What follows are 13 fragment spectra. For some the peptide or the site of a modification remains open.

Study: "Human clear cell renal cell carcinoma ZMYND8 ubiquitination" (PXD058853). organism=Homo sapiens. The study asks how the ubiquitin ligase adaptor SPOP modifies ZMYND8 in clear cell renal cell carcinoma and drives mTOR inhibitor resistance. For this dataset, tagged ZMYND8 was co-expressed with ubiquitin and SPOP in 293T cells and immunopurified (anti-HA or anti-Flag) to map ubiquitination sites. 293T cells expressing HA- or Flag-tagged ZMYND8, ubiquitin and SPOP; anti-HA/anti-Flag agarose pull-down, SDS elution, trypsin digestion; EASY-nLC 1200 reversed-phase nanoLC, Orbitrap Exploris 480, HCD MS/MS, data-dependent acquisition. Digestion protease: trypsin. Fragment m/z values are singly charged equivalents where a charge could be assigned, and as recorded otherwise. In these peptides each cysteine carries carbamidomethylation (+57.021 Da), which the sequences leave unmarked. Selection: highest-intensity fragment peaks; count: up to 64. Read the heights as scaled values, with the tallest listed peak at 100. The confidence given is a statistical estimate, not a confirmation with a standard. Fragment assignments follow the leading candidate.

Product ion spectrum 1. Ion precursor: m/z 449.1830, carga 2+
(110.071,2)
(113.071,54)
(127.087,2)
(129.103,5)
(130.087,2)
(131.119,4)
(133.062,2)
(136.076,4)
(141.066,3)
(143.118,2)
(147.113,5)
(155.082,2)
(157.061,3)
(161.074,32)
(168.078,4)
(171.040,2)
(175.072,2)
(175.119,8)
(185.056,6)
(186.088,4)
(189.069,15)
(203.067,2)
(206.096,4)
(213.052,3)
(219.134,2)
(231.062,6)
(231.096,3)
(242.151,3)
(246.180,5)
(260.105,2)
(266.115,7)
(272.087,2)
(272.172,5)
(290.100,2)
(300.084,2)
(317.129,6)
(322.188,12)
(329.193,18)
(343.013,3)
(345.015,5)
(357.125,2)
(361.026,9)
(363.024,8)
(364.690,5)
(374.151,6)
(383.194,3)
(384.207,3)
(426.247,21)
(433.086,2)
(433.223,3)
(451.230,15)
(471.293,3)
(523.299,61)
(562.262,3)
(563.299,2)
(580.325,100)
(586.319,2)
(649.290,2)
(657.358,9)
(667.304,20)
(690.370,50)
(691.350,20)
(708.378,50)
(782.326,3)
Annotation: y1 (175.119) | y3 (451.230) | y5 (667.304) | y6 (782.326) | b2 (231.062) | y3-H2O (433.223) | y4-H2O (562.262) | y5-H2O (649.290) | b2-H2O (213.052) | b3-H2O (300.084) | a2 (203.067) | a3 (290.100)
Match: DDSEFER [tentative, 45%] or another sequence or form [tentative, 55%]

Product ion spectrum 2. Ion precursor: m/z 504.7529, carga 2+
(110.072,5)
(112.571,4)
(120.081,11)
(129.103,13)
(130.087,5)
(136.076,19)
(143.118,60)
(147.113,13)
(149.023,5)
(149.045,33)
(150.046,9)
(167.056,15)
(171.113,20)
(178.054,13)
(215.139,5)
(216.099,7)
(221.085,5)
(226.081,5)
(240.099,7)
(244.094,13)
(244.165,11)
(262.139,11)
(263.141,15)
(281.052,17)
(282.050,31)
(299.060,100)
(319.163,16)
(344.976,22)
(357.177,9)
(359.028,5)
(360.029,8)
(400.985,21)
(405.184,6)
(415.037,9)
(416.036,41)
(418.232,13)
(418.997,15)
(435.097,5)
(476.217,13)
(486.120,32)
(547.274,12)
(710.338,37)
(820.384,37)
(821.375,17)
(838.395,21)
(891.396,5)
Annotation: y1 (147.113) | y2 (262.139) | y3 (319.163) | y4 (418.232) | y5 (547.274) | y6 (710.338) | y7 (838.395) | b2 (171.113) | y1-H2O (129.103) | y1-NH3 (130.087) | y7-H2O (820.384) | y7-NH3 (821.375) | a2 (143.118) | imm Y (136.076)
Match: GLQYEVGDK [firm, 99%]
Formula: C44H69N11O16
Theoretical neutral mass: 1007.4924 Da
Precursor mass error: -1.1 ppm
Organism: Homo sapiens

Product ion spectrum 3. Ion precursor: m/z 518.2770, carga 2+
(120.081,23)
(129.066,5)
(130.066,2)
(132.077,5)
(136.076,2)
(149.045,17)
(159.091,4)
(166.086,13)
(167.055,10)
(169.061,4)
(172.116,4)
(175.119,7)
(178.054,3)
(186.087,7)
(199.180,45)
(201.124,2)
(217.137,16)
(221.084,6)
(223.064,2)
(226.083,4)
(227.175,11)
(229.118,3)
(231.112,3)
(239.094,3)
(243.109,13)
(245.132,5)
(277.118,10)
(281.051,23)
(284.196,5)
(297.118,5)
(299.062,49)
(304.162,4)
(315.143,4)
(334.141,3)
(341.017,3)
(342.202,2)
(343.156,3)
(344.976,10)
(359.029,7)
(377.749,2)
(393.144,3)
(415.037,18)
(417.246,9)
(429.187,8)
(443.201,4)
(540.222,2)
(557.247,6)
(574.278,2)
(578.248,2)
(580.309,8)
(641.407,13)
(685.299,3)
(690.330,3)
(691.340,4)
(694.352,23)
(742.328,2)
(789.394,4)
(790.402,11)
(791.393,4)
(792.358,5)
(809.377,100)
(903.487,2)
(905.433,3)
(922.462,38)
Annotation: y1 (175.119) | y2 (304.162) | y3 (417.246) | y4 (580.309) | y5 (694.352) | y6 (809.377) | y7 (922.462) | b2 (227.175) | b3 (342.202) | y6-NH3 (792.358) | y7-NH3 (905.433) | a2 (199.180) | LD-CO internal (201.124) | LD internal (229.118) | imm Y (136.076)
Match: ILDNYIER [firm, 99%]
Formula: C46H74N12O15
Theoretical neutral mass: 1034.5397 Da
Precursor mass error: -0.2 ppm
Organism: Homo sapiens

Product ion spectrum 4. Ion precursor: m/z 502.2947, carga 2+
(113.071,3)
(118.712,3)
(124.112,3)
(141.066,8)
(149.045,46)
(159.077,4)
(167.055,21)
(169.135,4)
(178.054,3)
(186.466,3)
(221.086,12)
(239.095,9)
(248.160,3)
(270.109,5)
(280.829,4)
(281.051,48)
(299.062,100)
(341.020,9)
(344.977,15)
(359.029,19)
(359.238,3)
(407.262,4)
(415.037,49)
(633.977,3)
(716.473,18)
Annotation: y3 (407.262) | y6 (716.473) | b2 (159.077) | b2-H2O (141.066) | b3-H2O (270.109)
Match: GTEPLVLFK [tentative, 60%] or another sequence or form [tentative, 40%]

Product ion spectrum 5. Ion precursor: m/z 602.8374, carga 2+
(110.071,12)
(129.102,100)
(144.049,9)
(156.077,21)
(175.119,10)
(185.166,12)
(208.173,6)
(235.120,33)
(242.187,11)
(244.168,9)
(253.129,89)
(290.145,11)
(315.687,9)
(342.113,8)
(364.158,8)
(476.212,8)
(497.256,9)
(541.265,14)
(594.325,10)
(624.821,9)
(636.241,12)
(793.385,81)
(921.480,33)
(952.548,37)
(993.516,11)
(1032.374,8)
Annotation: y1 (156.077) | y2 (253.129) | y7 (793.385) | y8 (921.480) | b9 (952.548) | y2-H2O (235.120) | y3-NH3 (364.158) | precursor-NH3^2+ (594.325) | IK internal (242.187) | PESVQ internal (541.265) | imm H (110.071)
Match: LGIKPESVQPH [good, 90%]
Formula: C54H89N15O16
Theoretical neutral mass: 1203.6612 Da
Precursor mass error: -0.8 ppm
Organism: Homo sapiens

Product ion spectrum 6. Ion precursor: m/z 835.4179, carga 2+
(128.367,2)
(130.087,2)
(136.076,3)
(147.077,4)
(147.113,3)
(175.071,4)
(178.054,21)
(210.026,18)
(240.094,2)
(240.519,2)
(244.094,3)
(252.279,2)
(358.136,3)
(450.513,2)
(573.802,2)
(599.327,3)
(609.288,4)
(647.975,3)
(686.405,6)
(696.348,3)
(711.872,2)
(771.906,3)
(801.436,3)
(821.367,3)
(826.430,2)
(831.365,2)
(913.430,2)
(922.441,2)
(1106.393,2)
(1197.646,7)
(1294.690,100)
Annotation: y1 (147.113) | y6 (686.405) | y7 (801.436) | y11 (1197.646) | y11^2+ (599.327) | y12 (1294.690) | b2 (175.071) | y1-NH3 (130.087) | y13-NH3^2+ (696.348) | b3-H2O (244.094) | b4-H2O (358.136) | a2 (147.077) | PPAEVD internal (609.288)
Match: SSSNPPAEVDPDTILK [good, 90%]
Formula: C71H116N18O28
Theoretical neutral mass: 1668.8206 Da
Precursor mass error: +0.4 ppm
Organism: Homo sapiens

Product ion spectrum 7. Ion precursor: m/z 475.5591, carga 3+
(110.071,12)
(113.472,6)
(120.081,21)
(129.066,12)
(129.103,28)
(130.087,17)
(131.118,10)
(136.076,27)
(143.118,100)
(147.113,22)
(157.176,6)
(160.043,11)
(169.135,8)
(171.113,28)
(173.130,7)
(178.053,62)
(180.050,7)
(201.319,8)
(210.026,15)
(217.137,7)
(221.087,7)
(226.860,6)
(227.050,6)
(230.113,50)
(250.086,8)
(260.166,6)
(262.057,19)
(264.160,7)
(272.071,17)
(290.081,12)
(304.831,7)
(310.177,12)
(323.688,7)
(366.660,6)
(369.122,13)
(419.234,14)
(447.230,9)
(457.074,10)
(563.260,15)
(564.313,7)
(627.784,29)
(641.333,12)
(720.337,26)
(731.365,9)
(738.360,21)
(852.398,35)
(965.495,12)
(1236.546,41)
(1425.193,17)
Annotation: y1 (147.113) | y2 (310.177) | y3 (447.230) | y5 (738.360) | y6 (852.398) | y7 (965.495) | y8^2+ (563.260) | y9^2+ (627.784) | b2 (171.113) | y1-H2O (129.103) | y1-NH3 (130.087) | y9-H2O (1236.546) | a2 (143.118) | EC-H2O internal (272.071) | EC internal (290.081) | imm H (110.071) | imm Y (136.076)
Match: AVECLNYQHYK [firm, 99%]
Formula: C63H93N17O19S
Theoretical neutral mass: 1423.6554 Da
Precursor mass error: +0.0 ppm
Organism: Homo sapiens

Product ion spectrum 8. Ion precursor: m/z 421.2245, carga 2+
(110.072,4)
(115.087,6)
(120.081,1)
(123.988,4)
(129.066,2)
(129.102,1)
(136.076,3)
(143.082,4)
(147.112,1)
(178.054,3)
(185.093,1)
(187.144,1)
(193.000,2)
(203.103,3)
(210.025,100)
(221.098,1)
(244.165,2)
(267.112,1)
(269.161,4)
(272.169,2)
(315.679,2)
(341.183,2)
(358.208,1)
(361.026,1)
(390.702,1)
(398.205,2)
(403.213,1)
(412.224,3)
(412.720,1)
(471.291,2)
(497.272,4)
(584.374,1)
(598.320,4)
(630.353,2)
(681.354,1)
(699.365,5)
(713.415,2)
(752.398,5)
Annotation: y2 (269.161) | y3 (398.205) | y4 (497.272) | y5 (598.320) | y6 (699.365) | b2 (143.082) | y6-H2O (681.354) | y6-H2O^2+ (341.183) | y7-H2O (752.398) | a2 (115.087) | precursor-H2O^2+ (412.224) | imm H (110.072)
Match: AATTVEHL [firm, 99%]
Formula: C36H60N10O13
Theoretical neutral mass: 840.4341 Da
Precursor mass error: +0.4 ppm
Organism: Homo sapiens

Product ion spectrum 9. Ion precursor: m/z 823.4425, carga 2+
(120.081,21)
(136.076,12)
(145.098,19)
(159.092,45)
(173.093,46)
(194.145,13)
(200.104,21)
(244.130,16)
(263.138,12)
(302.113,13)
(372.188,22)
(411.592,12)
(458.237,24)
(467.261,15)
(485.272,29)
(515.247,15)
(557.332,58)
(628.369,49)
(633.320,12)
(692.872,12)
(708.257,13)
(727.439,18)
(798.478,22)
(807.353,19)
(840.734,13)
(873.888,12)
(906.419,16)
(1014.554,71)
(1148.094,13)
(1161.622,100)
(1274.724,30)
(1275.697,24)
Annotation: y5 (557.332) | y6 (628.369) | y7 (727.439) | y8 (798.478) | y10 (1014.554) | y11 (1161.622) | b2 (173.093) | b3 (244.130) | b4 (372.188) | b5 (485.272) | b5-H2O (467.261) | a2 (145.098) | AQ internal (200.104) | imm F (120.081)
Match: TAAQLFSEAVAPAIEK [firm, 99%]
Formula: C74H120N18O24
Theoretical neutral mass: 1644.8723 Da
Precursor mass error: -1.1 ppm
Organism: Homo sapiens

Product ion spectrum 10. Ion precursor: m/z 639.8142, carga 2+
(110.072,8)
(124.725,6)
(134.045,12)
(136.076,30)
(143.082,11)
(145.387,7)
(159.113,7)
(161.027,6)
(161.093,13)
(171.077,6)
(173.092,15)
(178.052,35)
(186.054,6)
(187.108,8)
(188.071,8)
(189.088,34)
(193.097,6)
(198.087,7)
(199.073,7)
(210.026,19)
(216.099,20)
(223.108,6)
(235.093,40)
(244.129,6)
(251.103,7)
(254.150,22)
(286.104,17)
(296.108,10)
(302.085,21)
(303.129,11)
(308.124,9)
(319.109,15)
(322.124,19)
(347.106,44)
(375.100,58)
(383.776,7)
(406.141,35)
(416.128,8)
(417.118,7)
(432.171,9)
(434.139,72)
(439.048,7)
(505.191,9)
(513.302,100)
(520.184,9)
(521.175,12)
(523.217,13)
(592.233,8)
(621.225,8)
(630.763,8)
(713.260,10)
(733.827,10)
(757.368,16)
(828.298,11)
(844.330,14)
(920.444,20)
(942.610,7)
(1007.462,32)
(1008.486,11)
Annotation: y5 (513.302) | y7 (757.368) | y8 (920.444) | y9 (1007.462) | b2 (173.092) | b3-H2O (254.150) | YEDP internal (505.191) | imm Y (136.076)
Match: ATVSYEDPPTAK [good, 85%] or another sequence or form [speculative, 15%]
Formula: C56H87N13O21
Theoretical neutral mass: 1277.6139 Da
Precursor mass error: -0.1 ppm
Organism: Homo sapiens

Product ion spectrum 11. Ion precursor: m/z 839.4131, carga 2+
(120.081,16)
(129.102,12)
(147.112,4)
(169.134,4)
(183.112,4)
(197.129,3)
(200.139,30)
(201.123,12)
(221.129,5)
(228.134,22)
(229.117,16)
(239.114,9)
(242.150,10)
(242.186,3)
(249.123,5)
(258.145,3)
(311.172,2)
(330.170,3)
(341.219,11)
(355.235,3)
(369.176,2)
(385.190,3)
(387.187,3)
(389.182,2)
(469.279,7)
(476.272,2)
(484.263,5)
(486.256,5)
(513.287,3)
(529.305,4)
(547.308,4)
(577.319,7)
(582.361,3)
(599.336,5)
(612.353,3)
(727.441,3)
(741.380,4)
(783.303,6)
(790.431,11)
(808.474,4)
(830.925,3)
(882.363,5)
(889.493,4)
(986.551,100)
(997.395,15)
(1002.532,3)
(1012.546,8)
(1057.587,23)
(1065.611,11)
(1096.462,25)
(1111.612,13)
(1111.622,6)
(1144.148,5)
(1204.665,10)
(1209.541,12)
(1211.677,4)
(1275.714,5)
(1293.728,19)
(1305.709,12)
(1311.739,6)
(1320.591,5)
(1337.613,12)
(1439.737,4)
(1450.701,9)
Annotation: y1 (147.112) | y6 (783.303) | y7 (882.363) | y8 (997.395) | y9 (1096.462) | y10 (1209.541) | y11 (1337.613) | y12 (1450.701) | b2 (228.134) | b3 (341.219) | b4 (469.279) | b5 (582.361) | y1-H2O (129.102) | y2-H2O (258.145) | y11-NH3 (1320.591) | a2 (200.139) | ILQ internal (355.235)
Match: NILQIVDVCMESEK [firm, 99%]
Formula: C70H120N18O25S2
Theoretical neutral mass: 1676.8113 Da
Precursor mass error: +0.2 ppm
Organism: Homo sapiens

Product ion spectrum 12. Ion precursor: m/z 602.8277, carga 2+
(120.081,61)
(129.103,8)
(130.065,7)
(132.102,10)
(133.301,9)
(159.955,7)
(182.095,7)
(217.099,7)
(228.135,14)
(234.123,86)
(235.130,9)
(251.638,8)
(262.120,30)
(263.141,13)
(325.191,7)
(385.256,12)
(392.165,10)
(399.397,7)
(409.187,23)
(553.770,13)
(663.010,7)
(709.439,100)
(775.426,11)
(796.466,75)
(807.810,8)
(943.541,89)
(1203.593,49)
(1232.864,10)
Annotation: y3 (385.256) | y6 (709.439) | y7 (796.466) | y8 (943.541) | b2 (262.120) | b3 (409.187) | b3-NH3 (392.165) | a2 (234.123) | LN internal (228.135) | imm F (120.081)
Match: NFFSPLNPIR [good, 85%] or another sequence or form [speculative, 15%]
Formula: C57H85N15O14
Theoretical neutral mass: 1203.6400 Da
Precursor mass error: +0.7 ppm
Organism: Homo sapiens

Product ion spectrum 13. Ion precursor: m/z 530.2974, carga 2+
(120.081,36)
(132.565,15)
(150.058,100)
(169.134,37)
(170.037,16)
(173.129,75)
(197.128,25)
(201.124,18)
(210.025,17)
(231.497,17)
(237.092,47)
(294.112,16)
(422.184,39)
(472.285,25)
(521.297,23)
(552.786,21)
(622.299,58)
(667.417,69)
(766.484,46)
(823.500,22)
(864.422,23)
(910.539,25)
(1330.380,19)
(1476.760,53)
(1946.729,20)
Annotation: y1 (150.058) | y2 (237.092) | y3 (294.112) | b7 (667.417) | b8 (766.484) | b9 (823.500) | b10 (910.539) | precursor-H2O^2+ (521.297) | SI-CO internal (173.129) | SI internal (201.124)
Match: KPSIAAVVGSM [good, 85%] or another sequence or form [speculative, 15%]
Formula: C46H82N12O14S
Theoretical neutral mass: 1058.5794 Da
Precursor mass error: +0.8 ppm